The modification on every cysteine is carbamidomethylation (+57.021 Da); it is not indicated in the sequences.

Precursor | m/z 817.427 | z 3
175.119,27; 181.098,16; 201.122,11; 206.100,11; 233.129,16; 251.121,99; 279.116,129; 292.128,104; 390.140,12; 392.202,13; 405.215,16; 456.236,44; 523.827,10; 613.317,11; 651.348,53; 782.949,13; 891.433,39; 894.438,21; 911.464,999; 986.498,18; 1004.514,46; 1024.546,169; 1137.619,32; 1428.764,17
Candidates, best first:
1) MFISTVETIYQIIPYYEALR [0.90]
Modified residues: none | Calculated mass: 2449.2603 Da | Bond coverage: 8 of 19 | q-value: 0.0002 | Source protein: DNA-directed RNA polymerase subunit Rpo10 (rpoN, A0A060HQJ5) | Position in protein: 48-67 | Neutral mass: 2449.259 Da | Residues whose order the peaks leave open: M1-F2, S4-I9, Y10-Q11, P14-Y15, Y16-L19
Ions assigned:
mz,ion
175.119,y1 +R
651.348,y5
911.464,y7 +PY
456.236,y7^2
1024.546,y8 +I
1137.619,y9 +I
1428.764,y11 +YQ
279.116,b2 +MF
392.202,b3 +I
894.438,y7-NH3
891.433,b8-H2O
1004.514,b9-H2O
251.121,a2
201.122,internal IS
292.128,internal YQ
405.215,internal IYQ

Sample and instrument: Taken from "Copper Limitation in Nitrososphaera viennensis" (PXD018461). The sample was prepared from Nitrososphaera viennensis EN76. Conditions of this sample: strain: EN76; material: cells; treatment: copper limitation (TETA chelator); time: 13 days; extract: TRIzol protein extract. Proteolytic enzyme: trypsin. The mass spectrometer was Q Exactive Plus. Where isotope peaks gave a fragment's charge, it was converted to its singly charged m/z.